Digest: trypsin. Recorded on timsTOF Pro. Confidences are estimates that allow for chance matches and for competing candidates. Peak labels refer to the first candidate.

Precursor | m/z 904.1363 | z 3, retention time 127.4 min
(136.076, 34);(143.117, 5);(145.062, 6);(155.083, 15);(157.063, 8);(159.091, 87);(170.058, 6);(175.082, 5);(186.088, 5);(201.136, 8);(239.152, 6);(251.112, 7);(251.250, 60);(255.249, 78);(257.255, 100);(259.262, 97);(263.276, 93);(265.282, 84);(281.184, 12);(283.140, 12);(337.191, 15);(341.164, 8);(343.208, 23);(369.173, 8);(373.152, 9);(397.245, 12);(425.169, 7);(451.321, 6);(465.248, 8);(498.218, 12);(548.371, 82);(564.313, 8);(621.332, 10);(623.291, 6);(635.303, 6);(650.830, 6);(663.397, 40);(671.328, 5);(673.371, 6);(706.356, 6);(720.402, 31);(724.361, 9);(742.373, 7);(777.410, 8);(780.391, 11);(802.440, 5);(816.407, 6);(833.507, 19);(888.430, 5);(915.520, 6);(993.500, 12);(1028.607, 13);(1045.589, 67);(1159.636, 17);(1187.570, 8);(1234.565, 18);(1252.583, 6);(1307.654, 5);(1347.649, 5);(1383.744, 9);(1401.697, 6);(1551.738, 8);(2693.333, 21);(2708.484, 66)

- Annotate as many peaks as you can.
  451.321  y1 +K(tmtpro)
548.371  y2 +P
663.397  y3 +D
833.507  y5 +GI
1045.589  y7 +PD
1159.636  y8 +N
465.248  b1 +(tmtpro)-C(cam)
564.313  b2 +V
621.332  b3 +G
720.402  b4 +V
777.410  b5 +G
993.500  b7 +ES
1252.583  b10 +DGS
1551.738  b12 +IW
1234.565  b10-H2O
1347.649  b11-H2O
498.218  int PDGID
159.091  Imm-W

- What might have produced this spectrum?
  (tmtpro)-C(cam)VGVGESDGSIWNPDGIDPK(tmtpro) [90%]

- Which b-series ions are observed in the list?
  b1, b2, b3, b4, b5, b7, b10 and b12.

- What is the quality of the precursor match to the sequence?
  Calc. m/z 904.1261, error +11.3 ppm.

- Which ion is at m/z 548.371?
  The peak at m/z 548.371 comes from y2, that is, the last 2 residues (PK), charge 1+.

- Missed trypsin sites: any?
  Count: 0.